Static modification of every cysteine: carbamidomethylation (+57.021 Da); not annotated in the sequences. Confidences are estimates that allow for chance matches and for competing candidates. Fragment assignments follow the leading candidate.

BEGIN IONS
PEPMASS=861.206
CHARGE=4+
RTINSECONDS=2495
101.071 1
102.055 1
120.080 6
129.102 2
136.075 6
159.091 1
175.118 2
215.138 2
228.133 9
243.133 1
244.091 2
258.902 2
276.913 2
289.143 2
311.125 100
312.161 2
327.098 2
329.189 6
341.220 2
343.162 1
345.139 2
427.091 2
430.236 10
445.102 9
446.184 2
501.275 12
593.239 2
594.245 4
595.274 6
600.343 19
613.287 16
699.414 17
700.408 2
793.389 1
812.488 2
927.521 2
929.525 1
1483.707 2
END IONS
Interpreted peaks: 175.12 y1 +R, 329.19 y3 +PG, 430.24 y4 +T, 501.28 y5 +A, 600.34 y6 +V, 699.41 y7 +V, 812.49 y8 +I, 927.52 y9 +D, 228.13 b2 +LN, 341.22 b3 +I, 312.16 y3-NH3, 345.14 int TQD, 446.18 int TTQD, 101.07 immonium Q, 102.06 immonium E, 120.08 immonium F, 136.08 immonium Y
Peptide: LNIFTITGGVQYQEHADILATTQDIVVATPGR
Estimated probability: 90%
Formula: C153H245N41O49
Intensity explained: 38%
Bond coverage: 10 of 31
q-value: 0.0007
Neutral mass: 3440.795 Da

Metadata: Sample organism: Vibrio cholerae O1 biovar El Tor str. N16961. The peptides result from digestion with trypsin. Fragment spectra were generated by HCD and measured on Q Exactive Plus.